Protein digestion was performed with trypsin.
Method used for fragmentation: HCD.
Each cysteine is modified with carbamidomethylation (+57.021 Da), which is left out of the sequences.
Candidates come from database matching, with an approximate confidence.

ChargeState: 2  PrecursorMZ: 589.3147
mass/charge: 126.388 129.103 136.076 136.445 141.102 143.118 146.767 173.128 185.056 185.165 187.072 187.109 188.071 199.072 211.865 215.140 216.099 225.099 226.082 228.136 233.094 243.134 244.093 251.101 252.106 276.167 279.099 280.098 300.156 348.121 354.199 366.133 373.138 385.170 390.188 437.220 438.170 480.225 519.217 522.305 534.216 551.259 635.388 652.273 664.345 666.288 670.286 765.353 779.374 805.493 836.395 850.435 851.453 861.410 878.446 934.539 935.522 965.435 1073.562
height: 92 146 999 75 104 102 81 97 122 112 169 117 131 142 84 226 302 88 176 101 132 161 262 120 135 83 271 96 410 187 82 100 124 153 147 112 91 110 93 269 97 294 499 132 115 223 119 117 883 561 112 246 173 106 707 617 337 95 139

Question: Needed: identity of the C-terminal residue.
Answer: Arginine, symbol R.

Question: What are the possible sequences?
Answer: NEEGILFVTR, very high, 99%

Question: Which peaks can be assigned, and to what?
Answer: 276.17 (y2+); 522.31 (y4+); 635.39 (y5+); 805.49 (y7+); 934.54 (y8+); 244.09 (b2+); 373.14 (b3+); 226.08 (b2-H2O+); 216.10 (a2+); 300.16 (EGI internal)

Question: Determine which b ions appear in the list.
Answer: b2 and b3.

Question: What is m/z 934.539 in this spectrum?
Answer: m/z 934.539 is y8+: the last 8 residues (EGILFVTR), charge 1+.